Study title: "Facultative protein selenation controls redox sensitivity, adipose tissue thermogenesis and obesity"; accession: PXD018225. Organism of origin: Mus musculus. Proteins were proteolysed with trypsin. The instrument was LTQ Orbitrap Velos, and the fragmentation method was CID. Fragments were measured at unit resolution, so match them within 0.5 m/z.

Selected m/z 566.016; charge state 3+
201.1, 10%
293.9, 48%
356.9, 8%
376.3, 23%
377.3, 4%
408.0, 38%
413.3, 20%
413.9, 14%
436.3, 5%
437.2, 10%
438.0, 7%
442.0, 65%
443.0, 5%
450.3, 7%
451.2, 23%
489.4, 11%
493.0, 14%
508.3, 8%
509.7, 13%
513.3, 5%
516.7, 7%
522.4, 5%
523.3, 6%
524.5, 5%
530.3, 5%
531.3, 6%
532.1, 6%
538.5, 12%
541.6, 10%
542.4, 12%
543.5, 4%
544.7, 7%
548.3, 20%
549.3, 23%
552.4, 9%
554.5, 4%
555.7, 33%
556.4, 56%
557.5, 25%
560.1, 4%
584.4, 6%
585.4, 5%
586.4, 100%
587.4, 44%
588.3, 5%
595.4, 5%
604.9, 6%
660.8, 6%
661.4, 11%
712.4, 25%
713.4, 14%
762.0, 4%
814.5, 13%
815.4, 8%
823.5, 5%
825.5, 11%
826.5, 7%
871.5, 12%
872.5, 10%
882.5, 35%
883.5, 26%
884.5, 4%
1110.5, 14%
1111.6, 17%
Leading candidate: (tmt)-AVLAQLGC(nem)PIK(tmt) (near certain, 99%)
Chemical formula: C72[13C]8H136N16[15N]2O19S | Calculated monoisotopic mass: 1695.0159 Da | Precursor neutral mass: 1695.026 Da | Residues whose order the peaks leave open: A1-L3
Peak annotations: 376.3: y1, 489.4: y2, 586.4: y3, 293.9: y3^2, 814.5: y4, 408.0: y4^2, 871.5: y5, 436.3: y5^2, 493.0: y6^2, 513.3: b3, 584.4: b4, 712.4: b5, 356.9: b5^2, 825.5: b6, 413.3: b6^2, 882.5: b7, 442.0: b7^2, 1110.5: b8, 555.7: b8^2, 595.4: b9-18^2, 377.3: y1 13C, 587.4: y3 13C, 713.4: b5 13C, 815.4: y4 13C, 826.5: b6 13C